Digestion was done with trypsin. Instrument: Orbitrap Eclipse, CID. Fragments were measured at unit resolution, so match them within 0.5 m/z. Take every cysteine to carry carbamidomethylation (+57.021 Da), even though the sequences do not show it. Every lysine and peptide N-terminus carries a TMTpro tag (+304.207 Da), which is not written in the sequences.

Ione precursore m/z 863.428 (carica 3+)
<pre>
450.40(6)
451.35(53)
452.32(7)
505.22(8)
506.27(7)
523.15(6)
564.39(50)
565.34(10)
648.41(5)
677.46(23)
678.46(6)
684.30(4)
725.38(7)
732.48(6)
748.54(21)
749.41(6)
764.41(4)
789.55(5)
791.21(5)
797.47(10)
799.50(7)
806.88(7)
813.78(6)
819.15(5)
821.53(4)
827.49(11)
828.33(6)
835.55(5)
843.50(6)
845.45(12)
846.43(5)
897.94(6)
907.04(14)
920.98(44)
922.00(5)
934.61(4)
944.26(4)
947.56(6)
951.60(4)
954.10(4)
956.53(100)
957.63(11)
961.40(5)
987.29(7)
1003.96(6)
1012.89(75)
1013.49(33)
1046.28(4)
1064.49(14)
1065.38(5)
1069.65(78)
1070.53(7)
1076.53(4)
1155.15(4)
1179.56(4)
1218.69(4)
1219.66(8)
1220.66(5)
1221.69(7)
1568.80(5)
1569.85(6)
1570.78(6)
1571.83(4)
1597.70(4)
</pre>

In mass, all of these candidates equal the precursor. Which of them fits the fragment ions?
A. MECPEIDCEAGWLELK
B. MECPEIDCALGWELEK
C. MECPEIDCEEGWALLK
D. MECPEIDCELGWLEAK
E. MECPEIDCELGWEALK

Answer: C, MECPEIDCEEGWALLK. How many b and y ions match? 11 for A, 11 for B, 13 for C, 10 for D and 11 for E.

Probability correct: 99%
Fragment ions: 451.35: y1 | 452.32: y1 isotope | 564.39: y2 | 677.46: y3 | 678.46: y3 isotope | 725.38: b3 | 748.54: y4 | 749.41: y4 isotope | 799.50: b10²⁺ | 920.98: b12²⁺ | 934.61: y5 | 956.53: b13²⁺ | 1012.89: b14²⁺ or y14²⁺ | 1064.49: b6 | 1065.38: b6 isotope | 1069.65: b15²⁺ | 1179.56: b7 | 1597.70: b10